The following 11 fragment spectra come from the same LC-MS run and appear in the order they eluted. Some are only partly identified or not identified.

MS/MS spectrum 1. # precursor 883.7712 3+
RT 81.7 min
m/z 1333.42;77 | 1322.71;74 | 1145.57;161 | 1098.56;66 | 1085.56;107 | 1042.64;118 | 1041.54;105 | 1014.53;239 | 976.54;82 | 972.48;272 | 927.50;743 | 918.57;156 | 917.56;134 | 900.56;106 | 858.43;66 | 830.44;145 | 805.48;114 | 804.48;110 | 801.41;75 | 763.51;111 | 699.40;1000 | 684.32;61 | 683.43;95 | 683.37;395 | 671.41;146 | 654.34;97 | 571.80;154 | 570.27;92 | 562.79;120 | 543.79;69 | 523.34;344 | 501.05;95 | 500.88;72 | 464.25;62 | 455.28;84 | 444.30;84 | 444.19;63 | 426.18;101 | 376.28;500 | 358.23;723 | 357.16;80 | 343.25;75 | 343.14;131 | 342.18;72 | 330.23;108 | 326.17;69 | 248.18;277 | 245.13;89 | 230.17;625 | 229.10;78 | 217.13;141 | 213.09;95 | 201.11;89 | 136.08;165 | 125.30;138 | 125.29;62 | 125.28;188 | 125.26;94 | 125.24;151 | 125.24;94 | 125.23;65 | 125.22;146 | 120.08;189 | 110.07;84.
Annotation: b4 at 699.40, b6 at 927.50, b1 at 358.23, tag ion at 230.17, y1 at 376.28, y3 at 683.37, y2 at 523.34, y6 at 1014.53, imm F at 120.08, y7 at 1145.57, a4 at 671.41, y4 at 830.44, int. PF-CO at 217.13, int. PMN at 343.14, a1 at 330.23, b7 at 1041.54, int. PPFPM at 570.27, int. PM-CO at 201.11, int. PF at 245.13, b2 at 455.28, int. PM at 229.10, int. PPF at 342.18, int. PMNT at 444.19, y5^2 at 464.25, int. PPFPMN at 684.32
Shortlist:
1) [+229.1629]-QPPFPMNTM[+15.9949]NVMSPFC[+57.0215]FK[+229.1629] picked at isotope +2 | probable
Explained intensity: 60%; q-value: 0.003; Taxon: Gadus morhua

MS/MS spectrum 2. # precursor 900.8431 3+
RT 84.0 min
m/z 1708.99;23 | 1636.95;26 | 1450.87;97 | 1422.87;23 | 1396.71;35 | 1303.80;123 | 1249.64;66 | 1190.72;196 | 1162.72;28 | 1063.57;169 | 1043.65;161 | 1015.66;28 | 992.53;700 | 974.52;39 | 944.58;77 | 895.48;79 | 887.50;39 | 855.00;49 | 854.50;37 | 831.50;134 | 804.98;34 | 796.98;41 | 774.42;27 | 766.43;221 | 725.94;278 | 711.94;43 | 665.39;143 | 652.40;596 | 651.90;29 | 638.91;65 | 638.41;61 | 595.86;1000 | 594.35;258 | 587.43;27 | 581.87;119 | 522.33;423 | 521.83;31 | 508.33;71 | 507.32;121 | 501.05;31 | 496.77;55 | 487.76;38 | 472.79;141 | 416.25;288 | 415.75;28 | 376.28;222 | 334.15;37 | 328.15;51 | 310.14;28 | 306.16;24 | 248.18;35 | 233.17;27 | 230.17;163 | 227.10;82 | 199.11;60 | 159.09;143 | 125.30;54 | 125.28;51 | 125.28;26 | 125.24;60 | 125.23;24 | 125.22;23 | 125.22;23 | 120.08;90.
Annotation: b6^2 at 595.86, y7 at 992.53, b7^2 at 652.40, b5^2 at 522.33, b3^2 at 416.25, b8^2 at 725.94, y3 at 594.35, y1 at 376.28, y5 at 766.43, b6 at 1190.72, y8 at 1063.57, tag ion at 230.17, b5 at 1043.65, imm W at 159.09, y4 at 665.39, b4^2 at 472.79, b3 at 831.50, b7 at 1303.80, y2 at 507.32, b8 at 1450.87, imm F at 120.08, int. PE at 227.10, y6 at 895.48, b4 at 944.58, y9 at 1249.64, int. PE-CO at 199.11, y7^2 at 496.77, int. PET at 328.15, b10^2 isotope at 855.00, y7-H2O at 974.52, y7-H2O^2 at 487.76, int. FW at 334.15, b10^2 at 854.50, y10 at 1396.71, a6 at 1162.72, a5 at 1015.66, int. PET-H2O at 310.14, b1 at 587.43, b9 at 1636.95, int. FW-CO at 306.16, a8 at 1422.87
Shortlist:
1) [+229.1629]-K[+229.1629]EDLVFIFWAPETASMK[+229.1629] picked at isotope +1 | secure
Explained intensity: 87%; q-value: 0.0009

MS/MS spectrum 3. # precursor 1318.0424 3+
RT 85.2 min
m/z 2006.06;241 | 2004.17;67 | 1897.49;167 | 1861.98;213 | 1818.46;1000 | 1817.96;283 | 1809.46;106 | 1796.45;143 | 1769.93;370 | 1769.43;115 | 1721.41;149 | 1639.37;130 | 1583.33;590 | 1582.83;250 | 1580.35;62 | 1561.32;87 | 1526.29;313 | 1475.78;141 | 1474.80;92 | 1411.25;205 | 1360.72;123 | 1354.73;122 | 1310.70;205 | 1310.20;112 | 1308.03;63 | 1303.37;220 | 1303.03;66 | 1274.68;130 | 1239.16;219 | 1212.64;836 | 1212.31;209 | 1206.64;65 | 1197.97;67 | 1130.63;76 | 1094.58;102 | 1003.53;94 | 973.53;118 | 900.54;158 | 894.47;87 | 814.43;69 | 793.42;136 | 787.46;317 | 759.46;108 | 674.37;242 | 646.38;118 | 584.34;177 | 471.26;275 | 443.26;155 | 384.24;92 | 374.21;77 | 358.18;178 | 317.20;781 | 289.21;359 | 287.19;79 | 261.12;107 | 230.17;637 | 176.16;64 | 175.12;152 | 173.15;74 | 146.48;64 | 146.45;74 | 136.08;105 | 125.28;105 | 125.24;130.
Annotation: y33^2 isotope at 1818.46, y33^3 isotope at 1212.64, b1 at 317.20, tag ion at 230.17, y29^2 isotope at 1583.33, y32^2 isotope at 1769.93, a1 at 289.21, b5 at 787.46, y28^2 at 1526.29, y33^2 at 1817.96, int. PPYI at 471.26, y29^2 at 1582.83, b4 at 674.37, y18 at 2006.06, y22^2 at 1239.16, y33^3 at 1212.31, y26^2 at 1411.25, y24^2 isotope at 1310.70, int. PPY at 358.18, int. PPYII at 584.34, b6 at 900.54, y1 at 175.12, y27^2 at 1475.78, y7 at 793.42, y30^2 at 1639.37, y23^2 at 1274.68, y25^2 at 1360.72, y12 at 1354.73, a4 at 646.38, b16^2 at 973.53, y32^2 at 1769.43, y24^2 at 1310.20, a5 at 759.46, int. PY at 261.12, y33-NH3^2 at 1809.46, imm Y at 136.08, y10 at 1094.58, y18^2 at 1003.53, b12 at 1474.80, y8 at 894.47, int. PYI at 374.21, b8 at 1130.63
Shortlist:
1) [+229.1629]-SPPYIITETTAAPAFRPPTNLEFLSLTPTSVSFR picked at isotope +1 | secure
Explained intensity: 82%; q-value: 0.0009; Taxon: Gadus morhua

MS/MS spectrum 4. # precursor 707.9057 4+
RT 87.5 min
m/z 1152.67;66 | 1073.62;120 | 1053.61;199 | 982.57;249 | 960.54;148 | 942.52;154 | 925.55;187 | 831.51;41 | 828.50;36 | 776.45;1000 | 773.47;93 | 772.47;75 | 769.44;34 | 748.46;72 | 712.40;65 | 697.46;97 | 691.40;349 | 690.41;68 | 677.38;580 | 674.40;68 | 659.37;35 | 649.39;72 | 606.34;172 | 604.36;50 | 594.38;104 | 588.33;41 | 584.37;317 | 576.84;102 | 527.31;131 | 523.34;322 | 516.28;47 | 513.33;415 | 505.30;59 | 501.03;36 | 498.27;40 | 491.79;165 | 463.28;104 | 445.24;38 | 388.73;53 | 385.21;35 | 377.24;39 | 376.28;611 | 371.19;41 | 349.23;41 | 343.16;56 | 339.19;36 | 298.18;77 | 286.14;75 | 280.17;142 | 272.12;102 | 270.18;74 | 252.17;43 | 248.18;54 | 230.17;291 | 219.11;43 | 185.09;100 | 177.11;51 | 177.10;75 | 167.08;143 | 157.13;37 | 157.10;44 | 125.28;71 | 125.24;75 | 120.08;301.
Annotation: b5 at 776.45, y1 at 376.28, b4 at 677.38, y2 at 513.33, y3 at 584.37, imm F at 120.08, tag ion at 230.17, y7 at 982.57, y8 at 1053.61, y6 at 925.55, b3 at 606.34, y7^2 at 491.79, b7-H2O at 942.52, b7 at 960.54, int. PS-H2O at 167.08, int. PSI-H2O at 280.17, y8^2 at 527.31, b8 at 1073.62, y6^2 at 463.28, y9^2 at 576.84, int. GDV at 272.12, int. PS at 185.09, y4 at 697.46, int. PSI at 298.18, int. IGD at 286.14, int. VVA at 270.18, a4 at 649.39, a5 at 748.46, y9 at 1152.67, y12^2 at 712.40, b2 at 505.30, int. PSIFA at 516.28, int. PS-CO at 157.10, int. FA at 219.11, y4^2 at 349.23, b3-H2O at 588.33, int. GDVV at 371.19, b1 at 377.24, int. PSIF at 445.24, y5 at 828.50, b4-H2O at 659.37, int. IGDV at 385.21
Shortlist:
1) [+229.1629]-FQTAVPSIFAIGDVVAGPMLAHK[+229.1629] picked at isotope +1 | secure
Explained intensity: 79%; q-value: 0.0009; Taxon: Gadus morhua

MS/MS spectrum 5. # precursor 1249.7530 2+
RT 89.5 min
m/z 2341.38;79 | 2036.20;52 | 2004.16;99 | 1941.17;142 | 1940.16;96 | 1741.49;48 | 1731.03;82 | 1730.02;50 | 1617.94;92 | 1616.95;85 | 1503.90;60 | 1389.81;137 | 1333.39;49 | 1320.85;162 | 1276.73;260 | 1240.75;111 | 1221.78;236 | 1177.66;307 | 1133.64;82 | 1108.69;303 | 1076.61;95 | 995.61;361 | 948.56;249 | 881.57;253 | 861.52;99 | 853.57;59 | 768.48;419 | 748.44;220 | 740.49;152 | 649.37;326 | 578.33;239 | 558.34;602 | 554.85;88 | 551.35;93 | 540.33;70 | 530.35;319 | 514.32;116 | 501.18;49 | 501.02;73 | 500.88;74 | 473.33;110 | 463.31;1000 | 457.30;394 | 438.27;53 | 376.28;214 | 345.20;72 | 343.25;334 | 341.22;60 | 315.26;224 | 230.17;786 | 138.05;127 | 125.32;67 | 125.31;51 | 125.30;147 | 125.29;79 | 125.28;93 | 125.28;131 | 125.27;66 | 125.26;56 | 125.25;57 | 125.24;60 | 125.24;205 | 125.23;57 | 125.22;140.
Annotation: y2 at 463.31, tag ion at 230.17, b3 at 558.34, b5 at 768.48, b2 at 457.30, b7 at 995.61, b1 at 343.25, y4 at 649.37, a3 at 530.35, y9 at 1177.66, b8 at 1108.69, y10 at 1276.73, b6 at 881.57, y7 at 948.56, y3 at 578.33, b9 at 1221.78, a1 at 315.26, y5 at 748.44, y1 at 376.28, b10 at 1320.85, a5 at 740.49, y16 isotope at 1941.17, y11 at 1389.81, parent-NH3^2 at 1240.75, y6 at 861.52, y16 at 1940.16, y8 at 1076.61, int. PILNL at 551.35, y13 isotope at 1617.94, y13 at 1616.95, y14 isotope at 1731.03, b3-H2O at 540.33, int. ILN at 341.22, a6 at 853.57, int. PILN at 438.27, y14 at 1730.02
Shortlist:
1) [+229.1629]-INTPILNLIVTQSLVADSK[+229.1629] picked at isotope +1 | secure
Explained intensity: 78%; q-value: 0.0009

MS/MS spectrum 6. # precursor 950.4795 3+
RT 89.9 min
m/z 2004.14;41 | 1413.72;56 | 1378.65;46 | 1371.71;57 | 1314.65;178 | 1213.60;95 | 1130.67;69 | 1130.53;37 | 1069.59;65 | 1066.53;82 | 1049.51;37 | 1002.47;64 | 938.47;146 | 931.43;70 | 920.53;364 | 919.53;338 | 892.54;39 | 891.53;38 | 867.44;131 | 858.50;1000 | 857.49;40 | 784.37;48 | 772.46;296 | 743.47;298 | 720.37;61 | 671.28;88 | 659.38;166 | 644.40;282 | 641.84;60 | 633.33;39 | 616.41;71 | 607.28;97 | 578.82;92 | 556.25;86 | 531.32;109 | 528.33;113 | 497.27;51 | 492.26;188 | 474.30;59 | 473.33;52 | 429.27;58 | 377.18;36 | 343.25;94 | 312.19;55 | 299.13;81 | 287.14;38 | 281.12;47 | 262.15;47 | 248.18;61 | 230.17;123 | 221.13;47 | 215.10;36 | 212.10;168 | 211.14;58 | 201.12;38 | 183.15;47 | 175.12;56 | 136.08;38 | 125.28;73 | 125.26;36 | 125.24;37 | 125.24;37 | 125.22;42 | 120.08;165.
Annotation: b6 at 858.50, b5 at 743.47, b4 at 644.40, y4-CH4SO at 492.26, y11-CH4SO at 1314.65, imm F at 120.08, y8-CH4SO at 938.47, y7-CH4SO at 867.44, tag ion at 230.17, b3 at 531.32, y5-CH4SO at 607.28, y10-CH4SO at 1213.60, b1 at 343.25, y5 at 671.28, y4 at 556.25, y9-CH4SO at 1066.53, int. PNS at 299.13, a4 at 616.41, y7 at 931.43, b8 at 1069.59, y8 at 1002.47, y6-CH4SO at 720.37, b2 at 474.30, b12 at 1371.71, y1 at 175.12, y12-CH4SO at 1413.72, y6 at 784.37, int. PNS-H2O at 281.12, y2 at 262.15, y11 at 1378.65, y9 at 1130.53, int. TFQ at 377.18
Shortlist:
1) [+229.1629]-IMGIVDPNSSGAVTFQAFIDFM[+15.9949]SR picked at isotope +1 | secure
Explained intensity: 60%; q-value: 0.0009

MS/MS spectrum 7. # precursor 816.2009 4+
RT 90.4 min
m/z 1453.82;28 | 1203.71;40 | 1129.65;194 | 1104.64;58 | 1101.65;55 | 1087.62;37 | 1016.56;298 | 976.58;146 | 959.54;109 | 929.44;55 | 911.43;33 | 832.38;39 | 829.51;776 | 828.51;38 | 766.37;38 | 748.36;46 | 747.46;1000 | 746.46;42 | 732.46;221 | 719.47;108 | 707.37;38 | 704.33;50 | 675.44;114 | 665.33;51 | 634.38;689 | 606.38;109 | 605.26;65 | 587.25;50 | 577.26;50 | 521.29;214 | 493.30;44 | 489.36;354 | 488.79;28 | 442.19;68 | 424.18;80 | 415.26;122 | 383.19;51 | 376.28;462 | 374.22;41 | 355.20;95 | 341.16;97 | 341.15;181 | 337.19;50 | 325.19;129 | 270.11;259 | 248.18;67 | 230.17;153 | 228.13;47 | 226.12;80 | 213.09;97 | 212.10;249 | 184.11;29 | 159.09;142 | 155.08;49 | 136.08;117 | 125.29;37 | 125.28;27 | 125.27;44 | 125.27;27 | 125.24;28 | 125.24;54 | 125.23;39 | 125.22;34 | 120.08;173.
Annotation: b5 at 747.46, y5 at 829.51, b4 at 634.38, y1 at 376.28, y2 at 489.36, b8 at 1016.56, int. PDG at 270.11, int. PN at 212.10, y4 at 732.46, b3 at 521.29, b9 at 1129.65, int. PQD at 341.15, imm F at 120.08, tag ion at 230.17, y6 at 976.58, imm W at 159.09, int. IPN at 325.19, y5^2 at 415.26, imm Y at 136.08, y3 at 675.44, a4 at 606.38, b7 at 959.54, a5 at 719.47, int. PGW at 341.16, int. PD at 213.09, int. PQ at 226.12, int. PQDT at 442.19, int. PQDTY at 605.26, y7 at 1104.64, a9 at 1101.65, int. IPDG at 383.19, int. PNLPQD at 665.33, int. PQDTYV at 704.33, int. PG at 155.08, int. NL at 228.13, a3 at 493.30, b2 at 374.22, y8 at 1203.71, y7-NH3 at 1087.62, int. PN-CO at 184.11, y6^2 at 488.79, b12 at 1453.82
Shortlist:
1) [+229.1629]-GSFLIPDGIPNLPQDTYVQFPGWIK[+229.1629] picked at isotope +1 | secure
Explained intensity: 88%; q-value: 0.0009; Taxon: Gadus morhua

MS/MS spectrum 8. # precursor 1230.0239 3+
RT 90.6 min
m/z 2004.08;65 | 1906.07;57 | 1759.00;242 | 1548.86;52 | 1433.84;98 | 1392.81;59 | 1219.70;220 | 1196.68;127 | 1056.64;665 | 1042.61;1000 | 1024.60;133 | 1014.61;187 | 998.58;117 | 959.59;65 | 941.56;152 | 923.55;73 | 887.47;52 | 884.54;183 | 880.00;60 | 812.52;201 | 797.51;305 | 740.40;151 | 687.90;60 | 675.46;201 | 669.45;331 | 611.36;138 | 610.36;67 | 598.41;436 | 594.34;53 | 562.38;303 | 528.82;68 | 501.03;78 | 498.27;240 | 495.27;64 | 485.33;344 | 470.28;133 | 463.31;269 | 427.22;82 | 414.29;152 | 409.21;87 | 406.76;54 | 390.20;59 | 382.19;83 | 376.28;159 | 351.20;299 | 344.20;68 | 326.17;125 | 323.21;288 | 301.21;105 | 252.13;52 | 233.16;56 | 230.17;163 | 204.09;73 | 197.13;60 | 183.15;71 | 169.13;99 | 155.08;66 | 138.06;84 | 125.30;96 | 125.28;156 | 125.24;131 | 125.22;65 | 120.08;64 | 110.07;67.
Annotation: b9 at 1042.61, y7 at 1056.64, b4 at 598.41, b3 at 485.33, b5 at 669.45, b6 at 797.51, y3 at 562.38, int. PGPV at 351.20, y2 at 463.31, y13 at 1759.00, int. PGPVF at 498.27, y8 at 1219.70, y4 at 675.46, y5 at 812.52, a9 at 1014.61, b7 at 884.54, tag ion at 230.17, y1 at 376.28, b2 at 414.29, b8 at 941.56, int. PGPVFI at 611.36, b9-H2O at 1024.60, b11 at 1196.68, int. PID at 326.17, b1 at 301.21, int. PV-CO at 169.13, y10 at 1433.84, int. PFH at 382.19, int. PIDT at 427.22, b8-H2O at 923.55, y7^2 at 528.82, int. PVF at 344.20, imm H at 110.07, y8^2 at 610.36, int. PG at 155.08, y6 at 959.59, int. PFHL at 495.27, imm F at 120.08, y13^2 at 880.00, int. PV at 197.13, int. FIE at 390.20, b13 at 1392.81, y14 at 1906.07, y5^2 at 406.76, int. PFHLV at 594.34, y11 at 1548.86, int. PGP at 252.13
Shortlist:
1) [+229.1629]-ALAIAQSGTPGPVFIEFPIDTLYPFHLVSK[+229.1629] picked at isotope +1 | secure
Explained intensity: 82%; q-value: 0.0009; Taxon: Gadus morhua

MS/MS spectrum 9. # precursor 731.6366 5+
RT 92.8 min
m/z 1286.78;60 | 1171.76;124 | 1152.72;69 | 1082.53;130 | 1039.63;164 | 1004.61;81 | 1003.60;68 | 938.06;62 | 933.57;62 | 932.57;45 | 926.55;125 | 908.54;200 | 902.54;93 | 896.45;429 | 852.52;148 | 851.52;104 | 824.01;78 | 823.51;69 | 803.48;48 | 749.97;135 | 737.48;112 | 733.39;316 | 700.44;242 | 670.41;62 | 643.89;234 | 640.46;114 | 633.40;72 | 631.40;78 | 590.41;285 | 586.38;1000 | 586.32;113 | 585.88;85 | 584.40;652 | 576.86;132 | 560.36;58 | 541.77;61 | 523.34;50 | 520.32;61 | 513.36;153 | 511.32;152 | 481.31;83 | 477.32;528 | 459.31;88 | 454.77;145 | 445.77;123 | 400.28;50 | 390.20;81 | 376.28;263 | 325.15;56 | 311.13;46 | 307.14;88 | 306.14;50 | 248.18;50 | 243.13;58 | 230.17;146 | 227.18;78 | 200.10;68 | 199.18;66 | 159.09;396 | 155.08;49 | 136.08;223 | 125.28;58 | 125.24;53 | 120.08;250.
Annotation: y6^2 at 586.38, b4 at 584.40, y1 at 376.28, imm F at 120.08, y8^2 at 700.44, y7^2 at 643.89, b8-H2O at 908.54, b9 at 1039.63, b3 at 513.36, tag ion at 230.17, y9^2 at 749.97, b8 at 926.55, y6 at 1171.76, y12^2 at 902.54, y4^2 at 481.31, y10^2 isotope at 824.01, int. LL at 227.18, y10^2 at 823.51, b10 at 1152.72, int. AQ at 200.10, int. LL-CO at 199.18, y13^2 at 938.06, y7 at 1286.78, int. LE at 243.13, int. TGF at 306.14, b2 at 400.28, int. PG at 155.08
Shortlist:
1) [+229.1629]-GLLAPGTSLILLEAQAATGFVIDPLNNK[+229.1629]K[+229.1629] picked at isotope +2 | uncertain
2) [+229.1629]-GLLAPGTSLILLEAQ[+0.9840]AATGFVIDPLNNK[+229.1629]K[+229.1629] picked at isotope +1 | uncertain
Either deamidation, or the instrument picked a heavier isotope.
Taxon: Gadus morhua

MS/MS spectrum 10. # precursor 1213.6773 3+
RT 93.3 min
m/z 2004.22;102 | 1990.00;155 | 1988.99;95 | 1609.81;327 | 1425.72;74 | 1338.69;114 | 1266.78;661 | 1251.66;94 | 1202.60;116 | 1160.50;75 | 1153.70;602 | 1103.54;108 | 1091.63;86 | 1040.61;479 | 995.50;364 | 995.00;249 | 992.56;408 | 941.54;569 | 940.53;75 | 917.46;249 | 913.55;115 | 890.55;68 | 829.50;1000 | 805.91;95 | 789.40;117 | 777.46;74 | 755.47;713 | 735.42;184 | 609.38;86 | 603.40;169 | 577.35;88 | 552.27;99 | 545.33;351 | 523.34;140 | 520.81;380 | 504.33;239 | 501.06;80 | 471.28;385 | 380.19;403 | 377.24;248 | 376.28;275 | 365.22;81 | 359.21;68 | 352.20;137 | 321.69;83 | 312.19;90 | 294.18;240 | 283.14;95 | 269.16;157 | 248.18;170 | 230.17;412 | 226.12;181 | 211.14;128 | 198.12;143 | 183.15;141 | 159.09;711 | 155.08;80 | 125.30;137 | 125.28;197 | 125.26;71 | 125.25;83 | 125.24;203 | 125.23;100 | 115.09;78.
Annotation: y5 at 829.50, b5 at 755.47, imm W at 159.09, b9 at 1266.78, b8 at 1153.70, b6 at 941.54, b7 at 1040.61, tag ion at 230.17, y6 at 992.56, int. PGPQ at 380.19, y16^2 isotope at 995.50, b3 at 545.33, y12 at 1609.81, y1 at 376.28, y16^2 at 995.00, b1 at 377.24, int. PIT-H2O at 294.18, y2 at 504.33, int. PQ at 226.12, y3 at 603.40, y16 isotope at 1990.00, int. PL-CO at 183.15, int. PL at 211.14, a6 at 913.55, y9 at 1338.69, y16 at 1988.99, int. GPQ at 283.14, y8 at 1251.66, int. PIT at 312.19, y7 at 1091.63, int. PLWVL at 609.38, int. PG at 155.08, y10 at 1425.72
Shortlist:
1) [+229.1629]-FPAPLWVLLPITAPGPQPSSSC[+57.0215]VYPEVQK[+229.1629] picked at isotope +2 | probable
Explained intensity: 71%; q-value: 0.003; Taxon: Gadus morhua

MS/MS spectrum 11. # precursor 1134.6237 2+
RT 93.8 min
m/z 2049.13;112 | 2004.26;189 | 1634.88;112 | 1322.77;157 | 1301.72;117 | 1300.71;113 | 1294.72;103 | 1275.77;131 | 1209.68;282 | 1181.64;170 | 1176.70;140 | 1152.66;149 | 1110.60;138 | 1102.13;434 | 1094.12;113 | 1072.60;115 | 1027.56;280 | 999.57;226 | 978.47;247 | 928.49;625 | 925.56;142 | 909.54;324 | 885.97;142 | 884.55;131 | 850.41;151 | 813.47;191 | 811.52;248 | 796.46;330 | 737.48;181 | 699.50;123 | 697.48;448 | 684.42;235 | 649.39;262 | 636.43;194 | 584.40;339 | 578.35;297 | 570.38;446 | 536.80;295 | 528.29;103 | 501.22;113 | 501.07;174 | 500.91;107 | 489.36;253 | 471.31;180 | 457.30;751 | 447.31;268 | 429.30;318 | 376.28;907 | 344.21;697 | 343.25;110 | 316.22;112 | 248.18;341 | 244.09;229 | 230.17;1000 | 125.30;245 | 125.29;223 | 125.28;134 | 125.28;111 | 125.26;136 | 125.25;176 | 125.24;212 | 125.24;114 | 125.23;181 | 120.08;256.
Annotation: tag ion at 230.17, y1 at 376.28, b2 at 457.30, b1 at 344.21, b6 at 928.49, b3 at 570.38, parent-CH4SO^2 at 1102.13, y5 at 796.46, y6 at 909.54, a2 at 429.30, y3 at 578.35, b7 at 1027.56, y2 at 447.31, y4 at 649.39, imm F at 120.08, b4 at 684.42, int. NE at 244.09, a7 at 999.57, b5 at 813.47, b9-CH4SO at 1181.64, y9-CH4SO at 1176.70, b8-CH4SO at 1110.60, y10-CH4SO at 1275.77, a1 at 316.22, b10-CH4SO at 1294.72
Shortlist:
1) [+229.1629]-NIINEDVM[+15.9949]AILFAMAK[+229.1629] picked at isotope +1 | probable
Explained intensity: 56%; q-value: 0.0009; Taxon: Gadus morhua

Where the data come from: The biological source of the sample is Gadus morhua. Experimental condition: material: liver. Cleaved with trypsin. MS/MS on Q Exactive, fragmentation by HCD.